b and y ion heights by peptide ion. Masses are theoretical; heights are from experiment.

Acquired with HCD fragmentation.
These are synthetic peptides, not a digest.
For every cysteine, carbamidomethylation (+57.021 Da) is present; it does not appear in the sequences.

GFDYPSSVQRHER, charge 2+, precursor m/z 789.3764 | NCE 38
175.119 470 y(1)
205.097 350 b(2)
304.162 70 y(2)
320.124 639 b(3)
441.220 170 y(3)
456.244 20 y(7)^2
499.760 20 y(8)^2
548.286 240 y(9)^2
569.270 20 b(10)^2
629.818 999 y(10)^2
687.331 40 y(11)^2
998.513 30 y(8)
1095.565 120 y(9)
1137.532 30 b(10)
1274.591 20 b(11)
1403.634 40 b(12)

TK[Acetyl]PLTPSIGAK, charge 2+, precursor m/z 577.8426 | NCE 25
272.160 500 b(2)
442.266 120 y(9)^2
527.319 20 y(10)^2
572.340 50 y(6)
673.388 30 y(7)
786.472 20 y(8)
883.525 999 y(9)

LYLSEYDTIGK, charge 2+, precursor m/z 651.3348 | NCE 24
147.113 20 y(1)
204.134 80 y(2)
277.155 999 b(2)
317.218 30 y(3)
390.239 140 b(3)
418.266 50 y(4)
477.271 30 b(4)
513.261 100 y(9)^2
533.293 50 y(5)
594.793 50 y(10)^2
606.313 20 b(5)
696.356 170 y(6)
825.399 170 y(7)
912.431 809 y(8)
1025.515 979 y(9)
1188.578 100 y(10)

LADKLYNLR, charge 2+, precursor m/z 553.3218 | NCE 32
175.119 110 y(1)
185.128 210 b(2)
288.203 50 y(2)
300.155 110 b(3)
402.246 140 y(3)
403.748 290 y(6)^2
428.250 130 b(4)
461.261 450 y(7)^2
496.780 480 y(8)^2
541.334 160 b(5)
565.309 899 y(4)
678.393 999 y(5)
704.398 20 b(6)
806.488 270 y(6)
818.441 20 b(7)
921.515 529 y(7)
992.552 150 y(8)

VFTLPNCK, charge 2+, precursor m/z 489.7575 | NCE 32
147.113 60 y(1)
247.144 200 b(2)
259.623 20 y(4)^2
307.143 160 y(2)
348.192 80 b(3)
421.186 60 y(3)
518.239 999 y(4)
631.323 120 y(5)
732.371 290 y(6)
879.439 80 y(7)

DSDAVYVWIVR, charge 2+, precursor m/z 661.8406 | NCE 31
175.119 90 y(1)
203.066 70 b(2)
274.187 60 y(2)
318.093 340 b(3)
387.271 60 y(3)
389.130 380 b(4)
488.199 110 b(5)
573.351 260 y(4)
651.262 40 b(6)
672.419 240 y(5)
835.482 999 y(6)
934.551 320 y(7)
1005.588 120 y(8)
1120.615 60 y(9)

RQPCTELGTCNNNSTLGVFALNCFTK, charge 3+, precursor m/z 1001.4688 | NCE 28
147.113 70 y(1)
248.160 90 y(2)
285.167 450 b(2)
395.229 80 y(3)
542.250 120 b(4)
555.260 220 y(4)
643.298 100 b(5)
669.302 390 y(5)
716.309 120 b(12)^2
772.341 380 b(6)
773.330 240 b(13)^2
782.387 350 y(6)
816.846 110 b(14)^2
853.424 400 y(7)
867.370 50 b(15)^2
885.425 509 b(7)
900.441 50 y(16)^2
942.446 250 b(8)
980.456 60 y(17)^2
1000.492 959 y(8)
1043.494 290 b(9)
1075.491 40 b(19)^2
1099.560 220 y(9)
1156.582 999 y(10)
1203.525 110 b(10)
1269.666 300 y(11)
1317.567 130 b(11)
1370.714 200 y(12)
1431.610 120 b(12)
1457.746 110 y(13)
1545.653 40 b(13)
1571.789 50 y(14)
1632.685 50 b(14)
1685.832 40 y(15)

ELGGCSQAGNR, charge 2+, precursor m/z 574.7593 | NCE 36
175.119 140 y(1)
243.134 120 b(2)
346.183 280 y(3)
417.220 380 y(4)
545.279 210 y(5)
632.311 619 y(6)
792.342 120 y(7)
849.363 190 y(8)
906.385 999 y(9)